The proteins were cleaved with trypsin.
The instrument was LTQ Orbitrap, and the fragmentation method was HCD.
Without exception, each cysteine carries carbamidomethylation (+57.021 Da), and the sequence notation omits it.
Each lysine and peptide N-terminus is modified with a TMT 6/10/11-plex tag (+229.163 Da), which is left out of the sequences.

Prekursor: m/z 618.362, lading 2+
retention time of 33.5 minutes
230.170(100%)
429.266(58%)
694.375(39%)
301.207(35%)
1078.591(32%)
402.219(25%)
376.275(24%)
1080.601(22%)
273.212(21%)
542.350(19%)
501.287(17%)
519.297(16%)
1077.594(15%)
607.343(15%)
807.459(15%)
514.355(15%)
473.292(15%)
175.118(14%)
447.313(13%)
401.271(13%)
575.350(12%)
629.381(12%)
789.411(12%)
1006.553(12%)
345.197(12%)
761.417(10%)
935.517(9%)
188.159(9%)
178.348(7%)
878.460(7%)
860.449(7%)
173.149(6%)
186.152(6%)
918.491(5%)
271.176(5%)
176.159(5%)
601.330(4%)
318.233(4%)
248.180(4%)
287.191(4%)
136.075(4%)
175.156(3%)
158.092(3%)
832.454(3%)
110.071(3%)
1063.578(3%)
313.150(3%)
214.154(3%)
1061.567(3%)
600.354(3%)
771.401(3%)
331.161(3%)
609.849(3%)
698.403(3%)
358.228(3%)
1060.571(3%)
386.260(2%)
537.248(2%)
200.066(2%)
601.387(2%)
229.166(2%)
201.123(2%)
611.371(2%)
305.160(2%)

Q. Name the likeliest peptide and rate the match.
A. AQISCAK, 0.99

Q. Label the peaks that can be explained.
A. 376.275: y1, 447.313: y2, 607.343: y3, 694.375: y4, 807.459: y5, 935.517: y6, 301.207: b1, 429.266: b2, 542.350: b3, 629.381: b4, 789.411: b5, 860.449: b6, 918.491: y6-NH3, 611.371: b4-H2O, 771.401: b5-H2O, 273.212: a1, 401.271: a2, 514.355: a3, 601.387: a4, 761.417: a5, 832.454: a6, 609.849: prec-NH3++, 201.123: IS internal, 230.170: whole tag

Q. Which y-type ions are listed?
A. y1, y2, y3, y4, y5 and y6.

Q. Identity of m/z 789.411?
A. Ion: b5. m/z: 789.411. Corresponds to the first 5 residues (AQISC), charge 1+.

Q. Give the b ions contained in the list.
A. b1, b2, b3, b4, b5 and b6.